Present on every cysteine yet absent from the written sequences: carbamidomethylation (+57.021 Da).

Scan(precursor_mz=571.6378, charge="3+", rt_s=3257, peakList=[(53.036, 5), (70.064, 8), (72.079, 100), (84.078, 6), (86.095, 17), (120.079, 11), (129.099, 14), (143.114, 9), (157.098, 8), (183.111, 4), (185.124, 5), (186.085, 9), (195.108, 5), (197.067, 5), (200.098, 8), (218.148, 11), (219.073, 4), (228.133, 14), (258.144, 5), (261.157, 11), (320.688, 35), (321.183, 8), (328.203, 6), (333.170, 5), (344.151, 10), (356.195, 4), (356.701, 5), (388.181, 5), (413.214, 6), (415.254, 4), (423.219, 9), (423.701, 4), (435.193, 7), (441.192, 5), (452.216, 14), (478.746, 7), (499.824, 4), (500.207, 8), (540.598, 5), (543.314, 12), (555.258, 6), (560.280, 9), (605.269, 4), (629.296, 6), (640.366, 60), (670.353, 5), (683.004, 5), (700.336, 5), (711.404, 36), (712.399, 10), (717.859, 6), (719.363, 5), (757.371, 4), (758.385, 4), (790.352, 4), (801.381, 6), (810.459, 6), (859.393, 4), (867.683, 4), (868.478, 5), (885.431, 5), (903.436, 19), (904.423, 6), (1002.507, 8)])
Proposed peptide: LFNNASAGAGVAPPLDAK, probability 90%
Calculated monoisotopic mass: 1711.8893 Da | Explained intensity: 59% | Bond coverage: 7 of 17 | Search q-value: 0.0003 | Source protein: Far upstream element-binding protein 2 (L484_019523, W9R3G4) | Residues: 74-91 | Neutral mass: 1711.892 Da | Order not fixed by the main ion series: L1-F2, N3-A5, S6-G10, P14-D16, A17-K18
Labelled peaks: imm P at 70.064, imm V at 72.079, imm L/I at 86.095, imm F at 120.079, int(GV) at 157.098, y2 at 218.148, int(AGV) at 228.133, b2 at 261.157, y6++ at 320.688, y5 at 543.314, b5 at 560.280, b6-H2O at 629.296, y6 at 640.366, b7-H2O at 700.336, y7 at 711.404, y16-H2O++ at 717.859, b8-H2O at 757.371, y8 at 810.459, b10-H2O at 885.431, b10 at 903.436, b11 at 1002.507

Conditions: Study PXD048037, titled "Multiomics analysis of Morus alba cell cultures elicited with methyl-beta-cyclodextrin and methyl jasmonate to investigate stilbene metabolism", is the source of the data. The specimen is from Morus alba. Experimental condition: material: suspension culture cells; extract: total protein, phenol extraction, tryptic digest. Peptides were generated by digestion with trypsin. Instrument: 6550 iFunnel Q-TOF LC/MS, CID.